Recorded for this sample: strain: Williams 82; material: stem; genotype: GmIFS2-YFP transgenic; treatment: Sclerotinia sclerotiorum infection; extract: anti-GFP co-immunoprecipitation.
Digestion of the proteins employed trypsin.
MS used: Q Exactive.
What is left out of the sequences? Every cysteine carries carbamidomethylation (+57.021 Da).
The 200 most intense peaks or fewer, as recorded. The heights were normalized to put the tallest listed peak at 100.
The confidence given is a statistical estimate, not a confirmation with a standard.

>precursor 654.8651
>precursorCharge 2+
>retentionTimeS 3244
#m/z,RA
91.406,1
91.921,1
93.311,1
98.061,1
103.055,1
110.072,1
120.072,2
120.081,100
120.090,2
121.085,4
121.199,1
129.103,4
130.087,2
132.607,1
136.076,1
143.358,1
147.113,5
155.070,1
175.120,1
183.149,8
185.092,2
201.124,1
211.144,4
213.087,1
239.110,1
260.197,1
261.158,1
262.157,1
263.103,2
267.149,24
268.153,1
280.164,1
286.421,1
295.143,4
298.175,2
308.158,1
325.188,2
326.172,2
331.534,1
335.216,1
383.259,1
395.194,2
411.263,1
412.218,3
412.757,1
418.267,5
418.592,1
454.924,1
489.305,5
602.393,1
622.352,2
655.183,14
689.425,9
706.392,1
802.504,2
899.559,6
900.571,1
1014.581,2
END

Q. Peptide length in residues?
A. 12 amino acid residues.

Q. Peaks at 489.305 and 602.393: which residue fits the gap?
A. Taking the difference yields 113.088, in agreement with leucine or isoleucine (L/I), residue mass 113.084.

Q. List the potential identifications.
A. {"FFDPLSLAGTIK": "very high"}

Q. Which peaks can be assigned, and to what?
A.
  120.081 imm(F)
  121.085 imm(F) iso1
  129.103 y1-H2O
  130.087 y1-NH3
  147.113 y1
  183.149 internal PL-CO
  185.092 internal DP-CO
  201.124 internal LS
  211.144 internal PL
  213.087 internal DP
  260.197 y2
  263.103 internal FD
  267.149 a2
  268.153 a2 iso1
  280.164 internal PLS-H2O
  295.143 b2
  298.175 internal PLS
  326.172 internal DPL
  411.263 internal PLSL
  418.267 y4
  489.305 y5
  602.393 y6
  689.425 y7
  802.504 y8
  899.559 y9
  1014.581 y10

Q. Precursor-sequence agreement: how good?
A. Computed m/z 654.8635, giving +2.4 ppm error.

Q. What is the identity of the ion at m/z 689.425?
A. The ion observed at m/z 689.425 is y7. It represents the last 7 residues (SLAGTIK), charge 1+.

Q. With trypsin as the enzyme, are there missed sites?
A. It has none.